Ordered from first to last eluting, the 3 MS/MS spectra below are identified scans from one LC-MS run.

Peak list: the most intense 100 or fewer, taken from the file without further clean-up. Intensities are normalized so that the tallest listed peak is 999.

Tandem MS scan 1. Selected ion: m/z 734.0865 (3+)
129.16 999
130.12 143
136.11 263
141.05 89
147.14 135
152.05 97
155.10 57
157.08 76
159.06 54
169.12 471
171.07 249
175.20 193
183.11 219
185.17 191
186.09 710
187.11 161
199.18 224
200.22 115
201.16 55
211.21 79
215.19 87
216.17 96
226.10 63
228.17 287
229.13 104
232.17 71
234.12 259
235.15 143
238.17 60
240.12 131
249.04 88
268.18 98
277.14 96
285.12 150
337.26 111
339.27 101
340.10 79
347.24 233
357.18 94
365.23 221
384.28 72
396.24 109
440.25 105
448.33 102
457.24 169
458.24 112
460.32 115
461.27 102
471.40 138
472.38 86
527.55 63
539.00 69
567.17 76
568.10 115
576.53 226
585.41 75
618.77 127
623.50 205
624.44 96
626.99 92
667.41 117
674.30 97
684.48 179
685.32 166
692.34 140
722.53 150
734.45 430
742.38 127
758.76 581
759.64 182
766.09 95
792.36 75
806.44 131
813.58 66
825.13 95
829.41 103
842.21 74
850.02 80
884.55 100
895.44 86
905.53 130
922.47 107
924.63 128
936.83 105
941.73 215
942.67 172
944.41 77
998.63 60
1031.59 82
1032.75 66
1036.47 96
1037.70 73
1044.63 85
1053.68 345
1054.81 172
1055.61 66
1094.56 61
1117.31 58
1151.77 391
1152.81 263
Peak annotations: 175.20 [y1 +R], 457.24 [y4 +PGK], 585.41 [y5 +Q], 684.48 [y6 +V], 884.55 [y8 +TV], 941.73 [y9 +G], 471.40 [y9(2+)], 1151.77 [y11 +PL], 576.53 [y11(2+)], 758.76 [y15(2+)], 936.83 [y19(2+)], 185.17 [b2 +LA], 924.63 [y9-NH3], 1031.59 [b12-H2O], 667.41 [b8-H2O or y6-NH3], 1032.75 [b12-H2O isotope], 1152.81 [y11 isotope]
Proposed sequence: LASGPGTTPPAVPLGTVVQPGKR
Estimated confidence: 0.99
Error: +0.1 ppm; Share of listed intensity explained: 21%; Backbone bonds with an ion: 10 of 22; Protein's organism: Mycolicibacterium smegmatis

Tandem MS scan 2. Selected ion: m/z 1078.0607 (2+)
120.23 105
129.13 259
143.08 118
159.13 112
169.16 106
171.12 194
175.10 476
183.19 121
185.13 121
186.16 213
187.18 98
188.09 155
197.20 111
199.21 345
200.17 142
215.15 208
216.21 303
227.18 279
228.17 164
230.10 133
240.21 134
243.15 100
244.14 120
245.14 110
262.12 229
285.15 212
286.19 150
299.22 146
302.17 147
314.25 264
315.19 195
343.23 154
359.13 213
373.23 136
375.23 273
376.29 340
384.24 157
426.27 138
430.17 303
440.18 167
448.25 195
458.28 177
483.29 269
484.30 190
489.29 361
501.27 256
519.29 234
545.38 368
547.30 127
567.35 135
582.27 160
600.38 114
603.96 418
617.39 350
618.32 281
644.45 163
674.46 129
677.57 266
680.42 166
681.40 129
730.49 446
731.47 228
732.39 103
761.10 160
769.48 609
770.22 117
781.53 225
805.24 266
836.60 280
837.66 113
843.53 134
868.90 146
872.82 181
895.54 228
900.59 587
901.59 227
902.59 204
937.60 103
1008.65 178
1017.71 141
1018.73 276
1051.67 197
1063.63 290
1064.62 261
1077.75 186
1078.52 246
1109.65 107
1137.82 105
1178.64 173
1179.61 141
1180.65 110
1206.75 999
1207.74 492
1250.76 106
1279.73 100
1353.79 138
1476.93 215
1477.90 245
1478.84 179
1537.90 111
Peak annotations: 175.10 [y1 +R], 375.23 [y3 +TV], 545.38 [y5 +AV], 644.45 [y6 +V], 781.53 [y7 +H], 895.54 [y8 +N], 1008.65 [y9 +L], 1109.65 [y10 +T], 1206.75 [y11 +P], 603.96 [y11(2+)], 1353.79 [y12 +F], 677.57 [y12(2+)], 1537.90 [y14 +PS], 769.48 [y14(2+)], 215.15 [b2 +VD], 302.17 [b3 +S], 547.30 [b6 +SSA], 618.32 [b7 +A], 197.20 [b2-H2O], 458.28 [b5-H2O], 600.38 [b7-H2O], 448.25 [a5], 519.29 [a6], 120.23 [imm. F], 1207.74 [y11 isotope]
Proposed sequence: VDSSSAAPSFPTLNHVAVTVR
Estimated confidence: 0.99
Error: -0.0 ppm; Share of listed intensity explained: 32%; Backbone bonds with an ion: 14 of 20; Protein's organism: Mycolicibacterium smegmatis

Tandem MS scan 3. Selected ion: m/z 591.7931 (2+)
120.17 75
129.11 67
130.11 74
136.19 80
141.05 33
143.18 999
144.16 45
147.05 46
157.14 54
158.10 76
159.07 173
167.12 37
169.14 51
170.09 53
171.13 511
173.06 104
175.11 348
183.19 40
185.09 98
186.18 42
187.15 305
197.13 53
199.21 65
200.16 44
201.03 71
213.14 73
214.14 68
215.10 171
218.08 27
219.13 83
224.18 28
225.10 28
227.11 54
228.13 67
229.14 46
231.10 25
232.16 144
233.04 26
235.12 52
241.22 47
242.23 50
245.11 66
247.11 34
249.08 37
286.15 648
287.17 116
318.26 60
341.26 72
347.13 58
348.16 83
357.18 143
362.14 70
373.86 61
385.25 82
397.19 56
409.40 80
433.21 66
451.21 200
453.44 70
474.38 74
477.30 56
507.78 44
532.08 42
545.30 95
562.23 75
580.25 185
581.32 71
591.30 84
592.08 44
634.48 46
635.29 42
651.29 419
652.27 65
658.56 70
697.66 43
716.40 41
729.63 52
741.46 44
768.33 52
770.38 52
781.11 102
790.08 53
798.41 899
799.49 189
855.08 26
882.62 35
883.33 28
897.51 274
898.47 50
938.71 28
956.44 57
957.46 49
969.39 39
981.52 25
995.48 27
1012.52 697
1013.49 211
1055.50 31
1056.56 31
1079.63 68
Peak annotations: 175.11 [y1 +R], 451.21 [y3 +FE], 580.25 [y4 +E], 651.29 [y5 +A], 798.41 [y6 +F], 897.51 [y7 +V], 1012.52 [y8 +D], 171.13 [b2 +AV], 286.15 [b3 +D], 385.25 [b4 +V], 157.14 [y1-H2O], 158.10 [y1-NH3], 433.21 [y3-H2O], 562.23 [y4-H2O], 995.48 [y8-NH3], 143.18 [a2], 357.18 [a4], 120.17 [imm. F], 581.32 [y4 isotope], 652.27 [y5 isotope], 799.49 [y6 isotope], 898.47 [y7 isotope], 1013.49 [y8 isotope]
Proposed sequence: AVDVFAEFER
Estimated confidence: 0.99
Error: -0.0 ppm; Share of listed intensity explained: 57%; Backbone bonds with an ion: 7 of 9; Protein's organism: Mycolicibacterium smegmatis

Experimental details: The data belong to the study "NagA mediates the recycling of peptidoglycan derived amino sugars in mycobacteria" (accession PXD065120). Sample from Mycolicibacterium smegmatis. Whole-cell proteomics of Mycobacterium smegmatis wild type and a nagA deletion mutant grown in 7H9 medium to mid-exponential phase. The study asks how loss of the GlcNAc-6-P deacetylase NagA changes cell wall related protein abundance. Sample conditions: material: whole cells; medium: Middlebrook 7H9; time: mid-exponential phase (OD600 0.8); genotype: wild type. The digesting enzyme was trypsin. Analysis was carried out on Orbitrap Fusion. Expect fragment mass errors of up to 0.5 m/z.